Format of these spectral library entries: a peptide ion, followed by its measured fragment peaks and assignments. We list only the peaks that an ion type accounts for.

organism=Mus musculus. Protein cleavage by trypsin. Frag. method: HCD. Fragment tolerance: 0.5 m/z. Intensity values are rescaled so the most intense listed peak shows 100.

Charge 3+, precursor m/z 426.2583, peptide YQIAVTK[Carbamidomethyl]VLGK
129.1 19 y1-H2O
136.1 100 Y immonium
147.1 24 y1
159.1 6 y3++
204.2 14 y2
235.1 12 y6+++
275.1 10 b2-NH3
292.1 27 b2
317.2 8 y3
351.8 9 y6++
401.4 19 y7++
416.3 12 y4
436.9 33 y8++
476.2 8 b4
493.3 23 y9++
601.3 10 y5
702.4 32 y6
703.4 14 y6 M+1
801.4 18 y7
802.5 9 y7 M+1
872.5 19 y8
873.5 7 y8 M+1
Confidence in the match: fairly high

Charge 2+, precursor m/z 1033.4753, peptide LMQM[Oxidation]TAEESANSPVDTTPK
129.1 15 y1-H2O
217.0 15 a2
244.1 70 y2
345.2 39 y3 or a3
373.0 53 b3
374.1 16 b3 M+1
446.3 43 y4
520.1 34 b4
521.0 13 b4 M+1
559.0 13 y11++
561.2 43 y5
562.2 15 y5 M+1
603.2 16 b5-H2O
621.3 23 b5
692.3 19 b6
740.3 24 y7-NH3
757.4 100 y7
758.5 33 y7 M+1
821.3 14 b7
844.3 52 y8
911.6 16 y17++
958.4 41 y9
959.5 27 y9 M+1
1029.5 14 y10
1245.6 17 y12
1374.5 23 y13
1375.7 16 y13 M+1
1546.7 15 y15
1693.7 14 y16
Confidence in the match: high